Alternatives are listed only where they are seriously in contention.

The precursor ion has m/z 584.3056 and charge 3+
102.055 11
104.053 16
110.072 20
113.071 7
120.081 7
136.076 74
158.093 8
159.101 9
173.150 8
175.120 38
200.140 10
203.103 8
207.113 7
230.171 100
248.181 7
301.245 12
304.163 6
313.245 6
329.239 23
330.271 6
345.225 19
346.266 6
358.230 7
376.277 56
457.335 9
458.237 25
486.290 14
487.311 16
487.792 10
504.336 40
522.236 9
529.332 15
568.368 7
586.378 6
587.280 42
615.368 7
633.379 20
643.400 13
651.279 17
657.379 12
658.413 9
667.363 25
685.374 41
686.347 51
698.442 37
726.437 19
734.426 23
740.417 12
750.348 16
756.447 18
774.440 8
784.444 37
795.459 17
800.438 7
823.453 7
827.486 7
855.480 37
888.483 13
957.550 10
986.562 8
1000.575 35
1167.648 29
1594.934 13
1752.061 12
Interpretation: VK[+229.1629]EGMNIVEAM[+15.9949]ER, 0.90
Modified residues: a TMT 6/10/11-plex tag on K2 and oxidation on M11
Molecular formula: C70[13C]4H128N19[15N]O24S2
Calculated monoisotopic mass: 1749.8956 Da
Precursor mass error: -0.4 ppm
Explained intensity: 32%
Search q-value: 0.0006
Precursor neutral mass: 1749.895 Da
Peak annotations:
102.055 11 immonium E
104.053 16 immonium M
110.072 20 unknown
113.071 7 unknown
120.081 7 unknown
136.076 74 unknown
158.093 8 y1-NH3
159.101 9 unknown
173.150 8 unknown
175.120 38 y1
200.140 10 unknown
203.103 8 unknown
207.113 7 unknown
230.171 100 intact tag
248.181 7 unknown
301.245 12 unknown
304.163 6 y2
313.245 6 unknown
329.239 23 unknown
330.271 6 unknown
345.225 19 unknown
346.266 6 unknown
358.230 7 unknown
376.277 56 unknown
457.335 9 b2
458.237 25 y4-CH4SO
486.290 14 unknown
487.311 16 unknown
487.792 10 unknown
504.336 40 unknown
522.236 9 y4
529.332 15 unknown
568.368 7 b3-H2O
586.378 6 b3
587.280 42 y5-CH4SO
615.368 7 unknown
633.379 20 unknown
643.400 13 b4
651.279 17 y5
657.379 12 unknown
658.413 9 unknown
667.363 25 unknown
685.374 41 unknown
686.347 51 y6-CH4SO
698.442 37 unknown
726.437 19 unknown
734.426 23 unknown
740.417 12 unknown
750.348 16 y6
756.447 18 unknown
774.440 8 b5
784.444 37 unknown
795.459 17 unknown
800.438 7 unknown
823.453 7 unknown
827.486 7 unknown
855.480 37 unknown
888.483 13 b6
957.550 10 unknown
986.562 8 unknown
1000.575 35 unknown
1167.648 29 unknown
1594.934 13 unknown
1752.061 12 unknown

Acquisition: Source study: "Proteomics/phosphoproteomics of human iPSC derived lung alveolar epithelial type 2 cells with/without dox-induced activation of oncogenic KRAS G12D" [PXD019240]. organism=Homo sapiens. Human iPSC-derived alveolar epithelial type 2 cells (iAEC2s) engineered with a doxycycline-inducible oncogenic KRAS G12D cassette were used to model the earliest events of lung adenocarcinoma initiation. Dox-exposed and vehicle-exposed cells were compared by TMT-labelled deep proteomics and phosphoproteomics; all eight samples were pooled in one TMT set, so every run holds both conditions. Peptides were generated by digestion with trypsin. Instrument = Q Exactive HF-X. Multiply charged fragments may be listed at their singly charged m/z, since the data were charge-deconvoluted.